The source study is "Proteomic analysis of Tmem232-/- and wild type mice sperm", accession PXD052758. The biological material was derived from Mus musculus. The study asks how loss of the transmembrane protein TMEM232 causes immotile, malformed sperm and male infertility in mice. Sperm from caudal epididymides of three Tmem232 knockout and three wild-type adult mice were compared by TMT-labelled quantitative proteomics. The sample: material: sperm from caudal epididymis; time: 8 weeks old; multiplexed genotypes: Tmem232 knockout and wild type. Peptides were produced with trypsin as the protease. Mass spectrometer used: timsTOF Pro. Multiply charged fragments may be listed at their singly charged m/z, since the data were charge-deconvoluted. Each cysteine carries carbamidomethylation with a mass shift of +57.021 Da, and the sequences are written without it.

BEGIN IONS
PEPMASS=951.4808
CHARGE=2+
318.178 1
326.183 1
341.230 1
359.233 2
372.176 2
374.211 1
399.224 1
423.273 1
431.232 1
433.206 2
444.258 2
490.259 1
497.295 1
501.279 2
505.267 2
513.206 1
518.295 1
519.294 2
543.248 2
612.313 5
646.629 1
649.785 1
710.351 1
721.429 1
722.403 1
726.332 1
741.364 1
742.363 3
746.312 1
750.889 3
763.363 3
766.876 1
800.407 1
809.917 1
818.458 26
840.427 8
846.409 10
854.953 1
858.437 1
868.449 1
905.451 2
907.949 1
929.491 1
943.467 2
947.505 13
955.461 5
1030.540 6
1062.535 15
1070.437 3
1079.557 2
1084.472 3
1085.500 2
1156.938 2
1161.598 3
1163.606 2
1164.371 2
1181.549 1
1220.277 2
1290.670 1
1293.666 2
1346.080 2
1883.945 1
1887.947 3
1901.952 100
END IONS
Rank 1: PLCLQEVDEPPQHALR [firm]
PTMs: only the fixed ones
Elemental formula: C82H132N24O26S
Source protein: Phosphatidylethanolamine-binding protein 1 (Pebp1, P70296)
Taxon: Mus musculus
Order not shown by the fragments: P1-L2, C3-Q5, P11-H13, A14-R16
Fragment matches: 359.233 y3, 818.458 y7, 947.505 y8, 1062.535 y9, 1161.598 y10, 846.409 y14^2, 612.313 b5, 741.364 b6, 840.427 b7, 955.461 b8, 1181.549 b10, 341.230 y3-H2O, 929.491 y8-H2O, 763.363 b13-H2O^2, 1901.952 precursor